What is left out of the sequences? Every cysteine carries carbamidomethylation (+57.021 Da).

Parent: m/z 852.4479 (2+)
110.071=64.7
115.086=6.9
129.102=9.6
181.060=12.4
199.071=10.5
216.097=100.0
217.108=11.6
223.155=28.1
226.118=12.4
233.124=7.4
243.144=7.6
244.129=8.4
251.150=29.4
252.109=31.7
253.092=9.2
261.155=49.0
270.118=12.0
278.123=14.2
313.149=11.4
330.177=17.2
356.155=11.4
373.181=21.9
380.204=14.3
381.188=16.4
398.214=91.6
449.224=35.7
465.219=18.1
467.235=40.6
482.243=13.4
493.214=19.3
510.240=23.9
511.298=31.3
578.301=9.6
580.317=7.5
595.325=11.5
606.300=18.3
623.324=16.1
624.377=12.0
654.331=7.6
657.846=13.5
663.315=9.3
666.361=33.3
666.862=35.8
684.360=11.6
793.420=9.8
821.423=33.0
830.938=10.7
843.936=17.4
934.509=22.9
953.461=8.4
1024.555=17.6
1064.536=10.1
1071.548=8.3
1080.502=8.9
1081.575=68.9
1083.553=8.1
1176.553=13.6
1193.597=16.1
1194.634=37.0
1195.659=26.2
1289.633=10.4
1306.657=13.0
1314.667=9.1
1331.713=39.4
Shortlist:
1. SQ[Deamidated]RHLGGSQQLLHNK, probability 65%
2. SQR[Deamidated]HLGGSQQLLHNK, probability 35%
The doubt is over which residue is modified.
Protein: Semenogelin-1 (SEMG1, P04279)
Peak labels for the leading candidate:
- 216.10: internal SQ
- 398.21: y3
- 1081.58: y10
- 110.07: immonium H
- 261.16: y2
- 1331.71: y12
- 666.86: y12²⁺ M+1
- 666.36: y12²⁺
- 252.11: internal HN
- 511.30: y4
- 251.15: internal HL
- 223.16: internal HL-CO
- 510.24: b4
- 373.18: b3
- 493.21: b4-NH3
- 606.30: b5-NH3
- 1024.56: y9
- 843.94: precursor-NH3²⁺
- 381.19: y3-NH3
- 1193.60: b11
- 623.32: b5
- 380.20: y3-H2O
- 657.85: y12-NH3²⁺
- 482.24: a4
- 624.38: y5
- 595.33: a5
- 356.16: b3-NH3
- 199.07: b2-H2O
- 1064.54: y10-NH3
- 129.10: y1-H2O
- 663.32: b6-NH3
- 244.13: y2-NH3
- 243.14: y2-H2O

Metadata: In terms of species, the sample is from Homo sapiens. Conditions of this sample: clinical group: histologically normal; time: adult; material: prostate; extract: basic reversed-phase peptide fractionation; method: basic reversed-phase fractionation, LTQ Orbitrap Elite; fraction: 04. Protease: trypsin. MS/MS fragmentation: HCD.